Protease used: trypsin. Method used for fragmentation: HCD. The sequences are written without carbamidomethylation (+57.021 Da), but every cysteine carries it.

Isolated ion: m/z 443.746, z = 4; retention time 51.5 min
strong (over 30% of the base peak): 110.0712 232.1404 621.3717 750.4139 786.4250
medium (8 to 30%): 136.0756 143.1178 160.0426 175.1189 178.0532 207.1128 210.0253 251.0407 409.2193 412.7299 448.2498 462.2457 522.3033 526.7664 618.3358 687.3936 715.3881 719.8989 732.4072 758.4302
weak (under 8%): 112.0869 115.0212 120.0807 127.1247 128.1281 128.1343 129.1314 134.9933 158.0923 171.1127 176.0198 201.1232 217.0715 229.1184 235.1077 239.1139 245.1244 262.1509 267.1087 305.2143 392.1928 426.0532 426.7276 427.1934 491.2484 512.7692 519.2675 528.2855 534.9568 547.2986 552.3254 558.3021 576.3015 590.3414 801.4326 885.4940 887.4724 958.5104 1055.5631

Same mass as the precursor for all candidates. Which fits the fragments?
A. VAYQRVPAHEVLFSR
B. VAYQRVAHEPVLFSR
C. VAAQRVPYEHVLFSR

It's A: VAYQRVPAHEVLFSR. The b and y ion matches total 17 for A, 13 for B and 12 for C.

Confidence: 99%
Fragment assignments:
m/z 110.0712: imm. H
m/z 750.4139: y6
m/z 621.3717: y5
m/z 522.3033: y4
m/z 136.0756: imm. Y
m/z 175.1189: y1
m/z 143.1178: a2
m/z 409.2193: y3
m/z 207.1128: internal AY-CO
m/z 732.4072: y6-H2O
m/z 618.3358: b5
m/z 719.8989: y12^2+
m/z 120.0807: imm. F
m/z 519.2675: internal AYQR
m/z 245.1244: y2-NH3
m/z 392.1928: y3-NH3
m/z 171.1127: b2
m/z 887.4724: y7
m/z 267.1087: internal HE
m/z 158.0923: y1-NH3
m/z 1055.5631: y9
m/z 262.1509: y2
m/z 558.3021: y14^3+
m/z 576.3015: b10^2+
m/z 958.5104: y8
m/z 112.0869: imm. R-NH3
m/z 590.3414: a5
m/z 528.2855: y9^2+
m/z 547.2986: internal YQRV
m/z 801.4326: y13^2+
m/z 885.4940: b8
m/z 235.1077: internal AY
m/z 239.1139: internal HE-CO
m/z 229.1184: internal EV
m/z 201.1232: internal EV-CO